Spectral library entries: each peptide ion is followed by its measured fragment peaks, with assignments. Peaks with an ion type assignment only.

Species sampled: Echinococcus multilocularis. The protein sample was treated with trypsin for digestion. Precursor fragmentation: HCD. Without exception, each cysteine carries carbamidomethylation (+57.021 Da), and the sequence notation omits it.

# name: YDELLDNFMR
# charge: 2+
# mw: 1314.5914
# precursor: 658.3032
"ProductMz","Rel. Int.","assignment"
"102.0554","192","E immonium"
"120.0810","732","F immonium"
"136.0757","999","Y immonium"
"158.0922","89","y1-NH3"
"175.1191","407","y1"
"251.1021","318","a2"
"279.0972","406","b2"
"408.1400","222","b3"
"567.2702","317","y4"
"682.2976","300","y5"
"795.3809","371","y6"
"908.4646","169","y7"
"1037.5045","120","y8"
How sure: 0.99

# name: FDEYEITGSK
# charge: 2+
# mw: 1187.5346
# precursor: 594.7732
"ProductMz","Rel. Int.","assignment"
"84.0451","91","E-H2O immonium"
"84.0814","153","K-NH3 immonium"
"86.0971","256","L/I immonium"
"102.0555","104","E immonium"
"120.0810","999","F immonium"
"129.1023","253","y1-H2O"
"130.0863","75","y1-NH3"
"136.0757","189","Y immonium"
"147.1128","128","y1"
"197.1285","62","int. IT-H2O"
"215.1385","38","int. IT"
"234.1454","46","y2"
"235.1072","192","a2"
"245.0752","65","int. DE"
"263.1026","230","b2"
"265.1176","37","int. EY-CO"
"291.1667","111","y3"
"293.1120","57","int. EY"
"392.1463","43","b3"
"392.2138","211","y4"
"505.2971","87","y5"
"616.3267","26","y6-H2O"
"634.3416","90","y6"
"797.4034","101","y7"
"908.4341","33","y8-H2O"
"926.4470","82","y8"
"1041.4763","69","y9"
How sure: 0.99

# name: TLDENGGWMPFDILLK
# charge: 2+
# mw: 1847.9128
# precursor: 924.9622
"ProductMz","Rel. Int.","assignment"
"129.1024","215","y1-H2O"
"130.0866","144","y1-NH3"
"147.1130","269","y1"
"159.0916","205","W immonium"
"187.1442","991","a2"
"199.1805","50","int. IL-CO"
"201.1230","73","int. LD-CO"
"215.1391","349","b2"
"217.0815","95","int. DE-CO"
"217.1333","55","int. PF-CO"
"226.0821","51","int. EN-H2O"
"227.1753","53","int. IL"
"229.0927","78","int. NGG"
"229.1185","110","int. LD"
"244.0924","56","int. EN"
"245.0767","264","int. DE"
"245.1281","55","int. PF"
"260.1969","199","y2"
"312.1546","73","b3-H2O"
"330.1659","279","b3"
"359.1205","74","int. DEN"
"360.1556","507","int. PFD"
"373.2814","239","y3"
"459.2087","77","b4"
"473.2390","348","int. PFDI"
"486.3639","232","y4"
"586.3267","334","int. PFDIL"
"601.3962","98","y5"
"613.2495","115","b6-NH3"
"699.4094","159","int. PFDILL"
"845.5135","999","y7"
"976.5555","453","y8"
"1162.6378","110","y9"
"1219.6604","137","y10"
"1276.6736","189","y11"
"1390.7324","96","y12"
How sure: 0.99

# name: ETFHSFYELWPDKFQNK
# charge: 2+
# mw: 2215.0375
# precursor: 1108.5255
"ProductMz","Rel. Int.","assignment"
"159.0923","96","W immonium"
"213.0869","165","b2-H2O"
"225.0978","189","int. HS"
"244.1298","112","y2-NH3"
"257.1392","131","int. FH-CO"
"261.1556","257","y2"
"276.1354","91","int. FQ"
"285.1345","151","int. FH"
"341.1820","337","int. PDK"
"371.2039","193","y3-H2O"
"372.1839","224","y3-NH3"
"389.2143","125","y3"
"487.2265","232","a4"
"488.2489","175","int. PDKF"
"497.2163","155","b4-H2O"
"515.2252","314","b4"
"536.2833","306","y4"
"574.2599","62","a5"
"584.2446","296","b5-H2O"
"602.2573","290","b5"
"616.3077","191","int. PDKFQ"
"664.3784","382","y5"
"730.3521","121","int. PDKFQN"
"731.3207","358","b6-H2O"
"749.3270","185","b6"
"779.4071","81","y6"
"858.4490","82","y7-H2O"
"859.4331","234","y7-NH3"
"876.4580","999","y7"
"884.3984","64","a7"
"894.3766","131","b7-H2O"
"912.3828","165","b7"
"1023.4186","241","b8-H2O"
"1041.4313","339","b8"
"1045.5131","109","y8-NH3"
"1062.5374","300","y8"
"1099.5148","60","precursor-H2O++"
"1136.5092","158","b9-H2O"
"1154.5132","324","b9"
"1175.6128","114","y9"
"1340.5864","134","b10"
"1467.7224","97","y11"
"1701.8213","118","y13"
How sure: 0.99

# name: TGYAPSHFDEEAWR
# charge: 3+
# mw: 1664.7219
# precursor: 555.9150
"ProductMz","Rel. Int.","assignment"
"120.0813","122","F immonium"
"131.0815","183","a2"
"136.0758","999","Y immonium"
"141.1017","72","int. AP-CO"
"158.0929","35","y1-NH3"
"159.0763","177","b2"
"159.0907","43","W immonium"
"169.0974","44","int. AP"
"175.1191","136","y1"
"185.0919","25","int. PS"
"193.0969","92","int. GY-CO"
"207.1131","103","int. YA-CO"
"221.0917","81","int. GY"
"225.0980","79","int. SH"
"235.1075","49","int. YA"
"238.1181","29","int. APS-H2O"
"256.1295","34","int. APS"
"257.1394","34","int. HF-CO"
"285.1341","52","int. HF"
"322.1425","94","b3"
"344.1708","31","y2-NH3"
"361.1966","32","y2"
"400.1600","29","int. HFD"
"432.2339","94","y3"
"545.2415","263","y8++"
"561.2784","69","y4"
"579.7523","38","y9-H2O++"
"588.7600","107","y9++"
"628.2833","38","y10-H2O++"
"637.2815","225","y10++"
"672.8013","98","y11++"
"690.3195","146","y5"
"805.3481","257","y6"
"952.4157","383","y7"
"1089.4686","40","y8"
"1176.5049","92","y9"
"1273.5477","54","y10"
How sure: 0.99